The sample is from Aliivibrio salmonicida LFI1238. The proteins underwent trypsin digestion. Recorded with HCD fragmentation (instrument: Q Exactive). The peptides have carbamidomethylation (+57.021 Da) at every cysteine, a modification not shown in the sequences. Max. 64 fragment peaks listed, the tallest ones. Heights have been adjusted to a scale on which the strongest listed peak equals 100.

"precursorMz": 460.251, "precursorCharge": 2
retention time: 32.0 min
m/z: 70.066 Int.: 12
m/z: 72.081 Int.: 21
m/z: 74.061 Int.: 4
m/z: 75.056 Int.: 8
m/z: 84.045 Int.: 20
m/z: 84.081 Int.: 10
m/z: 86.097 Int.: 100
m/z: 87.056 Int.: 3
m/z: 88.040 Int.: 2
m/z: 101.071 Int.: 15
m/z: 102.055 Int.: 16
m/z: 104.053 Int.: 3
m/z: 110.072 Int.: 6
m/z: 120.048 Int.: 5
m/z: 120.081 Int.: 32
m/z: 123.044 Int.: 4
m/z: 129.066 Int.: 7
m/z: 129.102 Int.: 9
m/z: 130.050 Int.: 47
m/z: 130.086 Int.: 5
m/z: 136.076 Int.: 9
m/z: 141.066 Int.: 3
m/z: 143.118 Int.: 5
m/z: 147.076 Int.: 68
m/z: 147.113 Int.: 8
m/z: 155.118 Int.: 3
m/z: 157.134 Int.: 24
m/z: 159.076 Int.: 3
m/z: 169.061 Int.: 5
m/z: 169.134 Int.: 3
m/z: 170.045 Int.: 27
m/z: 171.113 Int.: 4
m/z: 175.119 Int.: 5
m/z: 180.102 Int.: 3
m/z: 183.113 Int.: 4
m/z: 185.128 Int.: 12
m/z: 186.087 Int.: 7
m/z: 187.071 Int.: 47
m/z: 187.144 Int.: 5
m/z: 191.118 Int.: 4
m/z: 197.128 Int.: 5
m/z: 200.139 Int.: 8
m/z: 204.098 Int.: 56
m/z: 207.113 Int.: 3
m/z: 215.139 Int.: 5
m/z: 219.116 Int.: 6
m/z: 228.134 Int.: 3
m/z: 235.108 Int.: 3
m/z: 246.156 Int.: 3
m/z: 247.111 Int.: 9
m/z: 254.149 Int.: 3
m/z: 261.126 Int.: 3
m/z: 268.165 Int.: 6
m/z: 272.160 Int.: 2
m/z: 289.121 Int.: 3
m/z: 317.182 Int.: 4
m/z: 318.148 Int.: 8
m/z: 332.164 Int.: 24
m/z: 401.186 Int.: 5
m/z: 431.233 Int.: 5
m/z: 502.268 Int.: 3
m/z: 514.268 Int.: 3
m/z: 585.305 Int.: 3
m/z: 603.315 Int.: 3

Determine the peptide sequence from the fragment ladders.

The precursor ion (m/z 460.251, charge 2+) has a neutral mass of 918.487 Da.

y series (read from the C-terminus; start 19.018, water plus a proton):
y1 147.076: +128.058 = Q
y2 204.098: +57.022 = G
y3 317.182: +113.084 = L/I
The whole peptide (MH+) lies 602.31 above the last y ion, matching a stretch that the mass alone does not identify

b series from the N-terminal end, starting value H+ (1.007):
b2 185.128: +184.121 = tentatively A + L/I, order unknown
b3 332.164: +147.036 = M(+15.99)
b4 431.233: +99.069 = V
b5 502.268: +71.035 = A
b6 603.315: +101.047 = T
Difference between MH+ less water and the last b ion: 298.17 = a stretch that the mass alone does not identify

Partial sequence: {184.121}M[Oxidation]VATLGQ. Leu and Ile weigh the same, so both are written L.

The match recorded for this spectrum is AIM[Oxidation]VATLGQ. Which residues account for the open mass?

AI weighs 184.121, for the gap of 184.121.
Calculated mass 918.484 Da; observed 918.487 Da.

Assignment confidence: confident, 99%
Annotation: 147.08: y1, 204.10: y2, 317.18: y3, 185.13: b2, 332.16: b3, 431.23: b4, 502.27: b5, 603.32: b6, 129.07: y1-18, 130.05: y1-17, 186.09: y2-18, 187.07: y2-17, 268.17: b3-64, 585.31: b6-18, 157.13: a2, 143.12: internal VA-28, 171.11: internal VA, 187.14: internal TL-28, 197.13: internal TL-18, 215.14: internal TL, 219.12: internal M[Oxidation]V-28, 247.11: internal M[Oxidation]V, 254.15: internal VAT-18, 261.13: internal IM[Oxidation], 272.16: internal VAT, 318.15: internal M[Oxidation]VA, 72.08: imm. V, 74.06: imm. T, 84.05: imm. Q-17, 86.10: imm. L/I, 101.07: imm. Q, 104.05: imm. M